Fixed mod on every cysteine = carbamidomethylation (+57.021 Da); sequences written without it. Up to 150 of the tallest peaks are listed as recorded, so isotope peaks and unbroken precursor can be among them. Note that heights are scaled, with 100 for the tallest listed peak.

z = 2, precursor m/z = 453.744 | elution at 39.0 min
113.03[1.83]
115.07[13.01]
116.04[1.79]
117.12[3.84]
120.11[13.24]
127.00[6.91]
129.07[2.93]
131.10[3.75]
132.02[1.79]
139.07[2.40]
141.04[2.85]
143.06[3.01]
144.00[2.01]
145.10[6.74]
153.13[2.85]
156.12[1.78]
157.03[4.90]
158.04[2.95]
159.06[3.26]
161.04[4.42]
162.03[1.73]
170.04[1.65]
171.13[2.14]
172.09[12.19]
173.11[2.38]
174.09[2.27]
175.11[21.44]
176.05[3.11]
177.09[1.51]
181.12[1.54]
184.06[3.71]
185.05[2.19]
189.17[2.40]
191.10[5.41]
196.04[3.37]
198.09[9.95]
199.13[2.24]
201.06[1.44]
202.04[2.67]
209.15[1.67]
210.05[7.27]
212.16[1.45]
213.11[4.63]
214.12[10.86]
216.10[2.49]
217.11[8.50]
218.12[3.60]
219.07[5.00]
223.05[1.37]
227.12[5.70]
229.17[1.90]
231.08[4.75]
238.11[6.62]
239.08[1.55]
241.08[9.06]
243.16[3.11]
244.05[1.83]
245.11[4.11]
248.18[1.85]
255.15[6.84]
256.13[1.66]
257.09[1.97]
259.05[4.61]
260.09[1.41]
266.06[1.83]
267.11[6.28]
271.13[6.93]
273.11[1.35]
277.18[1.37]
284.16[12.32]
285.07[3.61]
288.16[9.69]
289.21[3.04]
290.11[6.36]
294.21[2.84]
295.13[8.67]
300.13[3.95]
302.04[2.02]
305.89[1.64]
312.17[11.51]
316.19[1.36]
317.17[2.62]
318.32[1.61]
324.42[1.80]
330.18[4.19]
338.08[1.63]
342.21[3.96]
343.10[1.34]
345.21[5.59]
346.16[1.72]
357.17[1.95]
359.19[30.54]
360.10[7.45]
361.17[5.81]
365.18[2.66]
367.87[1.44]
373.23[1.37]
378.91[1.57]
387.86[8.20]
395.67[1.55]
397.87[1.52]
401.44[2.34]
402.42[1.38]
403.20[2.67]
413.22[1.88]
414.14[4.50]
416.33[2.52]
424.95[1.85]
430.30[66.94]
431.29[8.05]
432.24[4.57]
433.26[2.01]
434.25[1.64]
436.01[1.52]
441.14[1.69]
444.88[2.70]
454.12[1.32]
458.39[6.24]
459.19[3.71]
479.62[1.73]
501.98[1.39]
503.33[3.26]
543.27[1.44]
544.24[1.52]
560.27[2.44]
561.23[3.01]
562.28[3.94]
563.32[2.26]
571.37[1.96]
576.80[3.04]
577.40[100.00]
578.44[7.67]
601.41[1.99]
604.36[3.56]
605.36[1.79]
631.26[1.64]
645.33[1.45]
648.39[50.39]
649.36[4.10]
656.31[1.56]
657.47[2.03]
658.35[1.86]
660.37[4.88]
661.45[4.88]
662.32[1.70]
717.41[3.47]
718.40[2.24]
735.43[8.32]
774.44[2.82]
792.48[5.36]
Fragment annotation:
175.11  y1
288.16  y2
359.19  y3
430.30  y4
577.40  y5
648.39  y6
735.43  y7
792.48  y8
115.07  b2
172.09  b3
259.05  b4
330.18  b5
342.21  y3-NH3
717.41  y7-H2O
774.44  y8-H2O
387.86  y8-H2O²⁺
241.08  b4-H2O
312.17  b5-H2O
231.08  a4
120.11  F immonium
360.10  y3 13C
431.29  y4 13C
578.44  y5 13C
649.36  y6 13C
Peptide: GGGSAFAAIR
Confidence: 99%
Modified residues: none
Bonds covered: 8 of 9
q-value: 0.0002
Source protein: Phosphoenolpyruvate carboxylase (ppc, A0ABX1UNA7)
Protein positions: 603-612
Neutral mass: 905.473 Da
Stretches of unproven order: none

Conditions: Organisms in this study: Rhizobium sp. Leaf68 and Sphingomonas sp. Leaf257. Proteolysis was carried out with trypsin. Fragmentation: HCD; instrument: Orbitrap Fusion. Expect fragment mass errors of up to 0.5 m/z.